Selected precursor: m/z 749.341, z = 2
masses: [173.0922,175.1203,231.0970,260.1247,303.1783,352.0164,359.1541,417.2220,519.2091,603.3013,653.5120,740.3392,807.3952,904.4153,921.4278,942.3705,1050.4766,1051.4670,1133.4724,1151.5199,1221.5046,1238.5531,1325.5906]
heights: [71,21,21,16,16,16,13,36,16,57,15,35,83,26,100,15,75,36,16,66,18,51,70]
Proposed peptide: TASSTENGFWNQR
ID confidence: secure, 99%
Runners-up: none close
Modified residues: none | Matched intensity: 84% | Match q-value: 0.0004 | Taxon: Hypsibius exemplaris
Fragment ions:
175.1203,y1
303.1783,y2
417.2220,y3
603.3013,y4
807.3952,y6
921.4278,y7
1050.4766,y8
1151.5199,y9
1238.5531,y10
1325.5906,y11
173.0922,b2
260.1247,b3
904.4153,y7-NH3
740.3392,parent-H2O^2
231.0970,int. TE

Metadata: Species listed for the study: Ramazzottius varieornatus and Hypsibius exemplaris. Storage cells from 100 starved adults per replicate isolated in HBSS, filtered (35 µm), processed with iST kit (lysis, trypsin digestion); nanoLC C18 120 min gradient, Orbitrap Exploris 480 with FAIMS (CV -45/-60), DDA HCD. The sample: material: storage cells; treatment: starved 48 h. Proteins were subjected to digestion with trypsin. Instrument: Orbitrap Exploris 480 (fragmentation by HCD).